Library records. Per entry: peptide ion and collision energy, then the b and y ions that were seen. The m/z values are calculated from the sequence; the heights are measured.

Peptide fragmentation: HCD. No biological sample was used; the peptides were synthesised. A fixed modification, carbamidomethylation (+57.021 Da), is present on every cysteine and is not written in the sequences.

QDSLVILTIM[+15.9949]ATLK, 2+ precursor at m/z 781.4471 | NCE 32
147.113	12	y1
244.093	61	b2
260.197	8	y2
331.125	47	b3
361.245	11	y3
432.282	13	y4
444.209	35	b4
543.277	22	b5
579.317	20	y5
656.361	6	b6
692.401	19	y6
769.445	3	b7
793.449	57	y7
906.533	78	y8
1019.617	100	y9
1118.685	40	y10
1318.801	11	y12
1433.828	3	y13

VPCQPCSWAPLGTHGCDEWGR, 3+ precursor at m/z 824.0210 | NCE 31
175.119	11	y1
197.128	20	b2
232.140	5	y2
357.159	24	b3
418.220	13	y3
485.218	40	b4
508.704	22	y8++
547.262	21	y4
559.228	4	y9++
587.738	13	y10++
662.289	3	y5
692.807	64	y12++
728.325	26	y13++
742.301	3	b6
796.361	5	b14++
821.365	7	y14++
822.320	8	y6
829.333	7	b7
864.881	11	y15++
879.341	39	y7
944.896	7	y16++
993.423	100	y17++
1016.400	19	y8
1057.452	4	y18++
1086.450	12	b9
1117.448	7	y9
1137.467	9	y19++
1174.469	20	y10
1287.553	5	y11
1384.606	48	y12
1455.643	10	y13

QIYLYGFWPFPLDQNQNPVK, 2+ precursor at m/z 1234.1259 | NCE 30
242.150	33	b2
343.234	7	y3
405.213	43	b3
457.277	8	y4
518.297	10	b4
699.378	11	y6
827.437	23	y7
885.451	9	b7
1071.530	11	b8
1152.601	60	y10
1396.722	100	y12
1582.801	25	y13

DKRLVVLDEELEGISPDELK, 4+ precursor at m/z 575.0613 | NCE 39
147.113	23	y1
244.129	2	b2
260.197	25	y2
301.163	40	y5++
306.695	3	b5++
344.679	16	y6++
356.229	5	b6++
389.239	15	y3
400.230	5	b3
412.771	6	b7++
470.285	29	b8++
504.266	22	y4
513.314	5	b4
534.806	26	b9++
599.327	59	b10++
601.319	92	y5
612.383	19	b5
655.869	13	b11++
688.351	100	y6
711.451	23	b6
720.391	4	b12++
748.901	7	b13++
801.435	7	y7
824.535	26	b7
858.457	36	y8
939.562	24	b8
987.499	8	y9
1068.605	13	b9
1197.647	23	b10